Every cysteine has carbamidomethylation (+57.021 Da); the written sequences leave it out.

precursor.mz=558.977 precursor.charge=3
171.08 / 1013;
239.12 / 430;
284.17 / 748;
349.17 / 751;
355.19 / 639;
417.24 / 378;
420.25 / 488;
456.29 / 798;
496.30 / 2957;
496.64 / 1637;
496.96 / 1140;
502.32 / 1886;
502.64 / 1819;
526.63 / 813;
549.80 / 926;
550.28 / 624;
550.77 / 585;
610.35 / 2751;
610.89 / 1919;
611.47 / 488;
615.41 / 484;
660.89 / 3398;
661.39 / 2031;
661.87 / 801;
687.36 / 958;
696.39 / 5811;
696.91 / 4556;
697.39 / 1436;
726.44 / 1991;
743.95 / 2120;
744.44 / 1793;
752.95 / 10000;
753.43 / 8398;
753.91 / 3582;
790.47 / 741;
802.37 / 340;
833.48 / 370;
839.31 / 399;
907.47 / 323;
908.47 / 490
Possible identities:
#1 AVLATPSNLASFAERK (confidence 90%)
PTMs: none
Elemental formula: C74H123N21O23
Cleavages seen: 5 of 15
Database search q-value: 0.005
Organism: Acidithiobacillus caldus
What each peak is: y11²⁺ at 610.35; y12²⁺ at 660.89; y13²⁺ at 696.39; y14²⁺ at 752.95; y14³⁺ at 502.32; y15²⁺ at 802.37; b2 at 171.08; b3 at 284.17; b4 at 355.19; b5 at 456.29; y7-H2O at 790.47; y14-H2O²⁺ at 743.95

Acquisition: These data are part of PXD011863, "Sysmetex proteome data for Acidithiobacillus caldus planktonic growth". The sample was sourced from Acidithiobacillus caldus. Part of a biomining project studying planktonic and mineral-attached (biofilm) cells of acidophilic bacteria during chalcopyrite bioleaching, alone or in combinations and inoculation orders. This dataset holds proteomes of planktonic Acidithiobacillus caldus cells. Conditions of this sample: material: planktonic cells. Protein digestion was performed with trypsin. The measurements were made on LTQ Orbitrap Elite. The fragment scans are low resolution (about ±0.5 m/z).